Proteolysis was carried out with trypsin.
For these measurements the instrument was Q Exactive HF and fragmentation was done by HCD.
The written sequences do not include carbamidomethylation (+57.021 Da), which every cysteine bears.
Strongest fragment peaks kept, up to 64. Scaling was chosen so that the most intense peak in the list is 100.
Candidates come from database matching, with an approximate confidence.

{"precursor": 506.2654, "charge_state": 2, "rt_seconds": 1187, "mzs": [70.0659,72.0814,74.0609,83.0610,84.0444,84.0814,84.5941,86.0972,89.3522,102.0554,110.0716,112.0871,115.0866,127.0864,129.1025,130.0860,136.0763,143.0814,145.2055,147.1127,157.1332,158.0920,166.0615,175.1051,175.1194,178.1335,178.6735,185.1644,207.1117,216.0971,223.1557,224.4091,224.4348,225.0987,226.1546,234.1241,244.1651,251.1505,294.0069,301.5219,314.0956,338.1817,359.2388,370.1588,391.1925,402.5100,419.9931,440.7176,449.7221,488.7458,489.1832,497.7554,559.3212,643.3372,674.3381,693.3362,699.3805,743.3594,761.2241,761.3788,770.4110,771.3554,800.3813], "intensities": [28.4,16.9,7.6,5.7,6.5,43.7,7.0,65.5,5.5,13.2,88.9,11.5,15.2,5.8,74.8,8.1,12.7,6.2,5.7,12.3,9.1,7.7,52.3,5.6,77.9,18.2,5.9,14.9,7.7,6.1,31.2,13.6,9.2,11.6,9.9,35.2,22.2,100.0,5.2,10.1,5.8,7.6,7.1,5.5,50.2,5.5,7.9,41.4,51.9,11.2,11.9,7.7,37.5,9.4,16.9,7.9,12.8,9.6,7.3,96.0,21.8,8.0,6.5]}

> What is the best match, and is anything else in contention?
LHSDAELAR, 99%

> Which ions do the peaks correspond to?
84.0444 immonium E-H2O; 86.0972 immonium L/I; 102.0554 immonium E; 110.0716 immonium H; 112.0871 immonium R-NH3; 158.0920 y1-NH3; 175.1194 y1; 223.1557 a2; 225.0987 int. HS; 251.1505 b2; 338.1817 b3; 359.2388 y3; 440.7176 y8-H2O 2+; 449.7221 y8 2+; 497.7554 parent-NH3 2+; 559.3212 y5; 674.3381 y6; 743.3594 y7-H2O; 761.3788 y7

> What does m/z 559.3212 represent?
m/z 559.3212 is due to y5, that is, the last 5 residues (AELAR), charge 1+.

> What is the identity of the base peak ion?
The m/z 251.1505 peak is b2, meaning the first 2 residues (LH), charge 1+.

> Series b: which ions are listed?
b2 and b3.